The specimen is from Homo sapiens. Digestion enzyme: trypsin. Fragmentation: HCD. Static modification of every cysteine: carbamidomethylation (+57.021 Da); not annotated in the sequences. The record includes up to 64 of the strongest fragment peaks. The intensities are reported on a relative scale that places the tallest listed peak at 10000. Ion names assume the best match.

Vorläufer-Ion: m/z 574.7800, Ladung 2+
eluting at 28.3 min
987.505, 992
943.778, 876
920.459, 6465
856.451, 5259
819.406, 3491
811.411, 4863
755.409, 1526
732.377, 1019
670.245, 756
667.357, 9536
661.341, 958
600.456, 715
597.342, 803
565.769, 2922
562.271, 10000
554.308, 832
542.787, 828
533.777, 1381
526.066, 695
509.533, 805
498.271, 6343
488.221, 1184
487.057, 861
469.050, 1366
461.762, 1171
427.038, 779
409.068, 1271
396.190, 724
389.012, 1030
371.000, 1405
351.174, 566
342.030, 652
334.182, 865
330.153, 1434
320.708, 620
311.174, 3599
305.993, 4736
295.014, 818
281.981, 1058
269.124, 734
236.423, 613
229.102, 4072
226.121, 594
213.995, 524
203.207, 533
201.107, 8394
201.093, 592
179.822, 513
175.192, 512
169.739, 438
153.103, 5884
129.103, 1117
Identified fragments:
- y1-H2O, 129.103
- a2, 201.107
- b2, 229.102
- int(PNG), 269.124
- int(VPN), 311.174
- b3, 330.153
- y3, 351.174
- b5, 488.221
- y5-CH4SO, 498.271
- y5, 562.271
- precursor-H2O++, 565.769
- y6-CH4SO, 597.342
- y6, 661.341
- y7, 732.377
- y8-CH4SO, 755.409
- y8, 819.406
- y9, 920.459
- y10-CH4SO, 987.505
Possible sequences:
- PMTSAVPNGM[Oxidation]K (99%)
PTMs: oxidation on M10 | Error: +7.7 ppm | Explained intensity: 51% | Bonds covered: 6 of 10 | Protein: Phosphatidylinositol 3-kinase regulatory subunit gamma (PIK3R3, Q92569) | Location: 44-54